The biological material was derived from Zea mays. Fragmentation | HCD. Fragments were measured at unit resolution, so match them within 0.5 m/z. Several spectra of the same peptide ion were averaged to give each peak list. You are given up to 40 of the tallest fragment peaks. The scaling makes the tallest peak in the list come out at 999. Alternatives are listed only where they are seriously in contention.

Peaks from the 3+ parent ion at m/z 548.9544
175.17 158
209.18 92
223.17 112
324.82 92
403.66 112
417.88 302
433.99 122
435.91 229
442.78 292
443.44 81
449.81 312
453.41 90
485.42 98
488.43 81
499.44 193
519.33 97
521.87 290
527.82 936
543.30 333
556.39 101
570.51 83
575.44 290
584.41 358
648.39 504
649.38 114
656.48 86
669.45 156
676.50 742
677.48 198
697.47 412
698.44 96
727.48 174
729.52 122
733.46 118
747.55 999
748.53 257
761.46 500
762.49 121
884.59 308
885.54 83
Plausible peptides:
#1 RSQM(+15.99)EIHATSLISR [confident, 99%]
Modified residues: oxidation on M4
Calculated mass: 1643.8413 Da
Order not fixed by the main ion series: R1-M4, L11-S13
Peak annotations: 175.17 -> y(1), 488.43 -> y(4), 575.44 -> y(5), 676.50 -> y(6), 747.55 -> y(7), 884.59 -> y(8), 442.78 -> y(8)^2+, 499.44 -> y(9)^2+, 519.33 -> b(4), 648.39 -> b(5), 324.82 -> b(5)^2+, 761.46 -> b(6), 449.81 -> b(7)^2+, 485.42 -> b(8)^2+, 729.52 -> y(7)-18, 433.99 -> y(8)-18^2+, 570.51 -> b(10)-18^2+, 733.46 -> a(6), 543.30 -> parent-18^3+, 649.38 -> b(5) 13C, 677.48 -> y(6) 13C, 748.53 -> y(7) 13C, 762.49 -> b(6) 13C, 885.54 -> y(8) 13C